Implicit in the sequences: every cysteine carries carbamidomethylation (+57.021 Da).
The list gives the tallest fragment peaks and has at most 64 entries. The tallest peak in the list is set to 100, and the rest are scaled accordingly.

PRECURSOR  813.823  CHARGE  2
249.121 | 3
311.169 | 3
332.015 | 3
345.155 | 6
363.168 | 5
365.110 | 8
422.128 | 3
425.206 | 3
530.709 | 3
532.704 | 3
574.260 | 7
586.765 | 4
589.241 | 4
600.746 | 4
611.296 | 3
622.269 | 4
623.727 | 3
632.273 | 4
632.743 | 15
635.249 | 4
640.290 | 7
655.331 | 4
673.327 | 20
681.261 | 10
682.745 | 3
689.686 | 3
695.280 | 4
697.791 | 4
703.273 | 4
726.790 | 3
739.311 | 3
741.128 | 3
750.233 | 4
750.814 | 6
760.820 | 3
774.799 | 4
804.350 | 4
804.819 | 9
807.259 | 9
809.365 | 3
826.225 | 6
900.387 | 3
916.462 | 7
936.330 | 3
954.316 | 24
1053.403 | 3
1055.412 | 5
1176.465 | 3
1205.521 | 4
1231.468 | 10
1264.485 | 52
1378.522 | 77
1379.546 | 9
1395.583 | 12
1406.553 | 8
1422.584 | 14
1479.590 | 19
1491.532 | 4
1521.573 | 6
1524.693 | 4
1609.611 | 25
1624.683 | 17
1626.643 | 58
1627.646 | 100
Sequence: FTNPNVKDECGCGE (99%)
PTMs: only the fixed ones
Intensity explained: 69%
Measured neutral mass: 1625.631 Da
Termini: one end was not made by the enzyme
Labelled peaks: 365.110 = y(3) +CGE, 422.128 = y(4) +G, 826.225 = y(7) +DEC, 954.316 = y(8) +K, 1053.403 = y(9) +V, 1264.485 = y(11) +PN, 632.743 = y(11)++, 1378.522 = y(12) +N, 249.121 = b(2) +FT, 363.168 = b(3) +N, 574.260 = b(5) +PN, 673.327 = b(6) +V, 916.462 = b(8) +KD, 1205.521 = b(10) +EC, 1422.584 = b(12) +GC, 1479.590 = b(13) +G, 936.330 = y(8)-H2O, 681.261 = y(12)-NH3++, 345.155 = b(3)-H2O, 655.331 = b(6)-H2O, 703.273 = b(12)-NH3++, 804.819 = prec-H2O++, 1626.643 = prec, 311.169 = int(PNV), 1627.646 = prec 13C

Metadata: Proteolysis was carried out with trypsin. Instrument for these spectra: timsTOF Pro.